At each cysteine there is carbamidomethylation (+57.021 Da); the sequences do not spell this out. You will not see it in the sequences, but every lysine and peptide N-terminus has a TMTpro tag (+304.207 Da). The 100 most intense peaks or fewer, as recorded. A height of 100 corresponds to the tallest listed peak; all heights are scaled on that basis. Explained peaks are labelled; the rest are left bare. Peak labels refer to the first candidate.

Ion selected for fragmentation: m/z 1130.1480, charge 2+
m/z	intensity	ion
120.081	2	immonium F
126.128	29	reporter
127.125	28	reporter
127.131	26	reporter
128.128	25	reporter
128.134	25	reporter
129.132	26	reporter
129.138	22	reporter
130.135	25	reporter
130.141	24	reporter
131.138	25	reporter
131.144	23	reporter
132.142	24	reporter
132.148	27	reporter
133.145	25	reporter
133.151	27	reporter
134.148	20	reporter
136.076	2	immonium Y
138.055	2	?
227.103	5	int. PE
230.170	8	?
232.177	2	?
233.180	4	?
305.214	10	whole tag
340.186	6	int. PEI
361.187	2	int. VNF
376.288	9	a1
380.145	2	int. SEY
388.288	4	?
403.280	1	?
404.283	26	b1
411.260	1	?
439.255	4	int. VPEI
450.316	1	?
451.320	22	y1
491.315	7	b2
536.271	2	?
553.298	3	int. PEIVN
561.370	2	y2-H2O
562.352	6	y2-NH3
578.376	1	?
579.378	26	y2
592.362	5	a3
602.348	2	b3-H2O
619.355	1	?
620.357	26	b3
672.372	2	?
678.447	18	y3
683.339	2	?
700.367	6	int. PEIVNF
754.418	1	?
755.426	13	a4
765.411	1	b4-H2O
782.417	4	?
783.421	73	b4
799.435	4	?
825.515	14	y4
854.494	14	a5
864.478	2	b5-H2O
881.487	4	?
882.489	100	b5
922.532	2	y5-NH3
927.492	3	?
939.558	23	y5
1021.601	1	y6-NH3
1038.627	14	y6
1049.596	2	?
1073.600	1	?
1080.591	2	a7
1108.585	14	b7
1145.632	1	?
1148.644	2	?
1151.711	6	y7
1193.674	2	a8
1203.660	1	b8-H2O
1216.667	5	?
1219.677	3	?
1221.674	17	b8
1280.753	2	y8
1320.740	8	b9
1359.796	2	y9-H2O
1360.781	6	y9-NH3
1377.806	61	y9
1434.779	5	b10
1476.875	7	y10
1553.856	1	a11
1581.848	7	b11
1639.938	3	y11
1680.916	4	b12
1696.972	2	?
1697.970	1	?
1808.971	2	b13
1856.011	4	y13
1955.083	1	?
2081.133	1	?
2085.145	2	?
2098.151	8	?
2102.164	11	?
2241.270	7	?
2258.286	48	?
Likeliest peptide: VSEYVPEIVNFVQK
Posterior probability: 0.99
Calculated monoisotopic mass: 2258.2808 Da
Intensity explained: 87%
Backbone bonds with an ion: 13 of 13
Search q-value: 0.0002
Precursor neutral mass: 2258.281 Da
Residues whose order the peaks leave open: none

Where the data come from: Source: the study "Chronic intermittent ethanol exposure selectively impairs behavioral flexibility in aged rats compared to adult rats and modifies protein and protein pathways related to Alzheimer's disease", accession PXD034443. Organism(s): Rattus norvegicus. Enzyme used for proteolysis: trypsin. Which instrument? Q Exactive HF.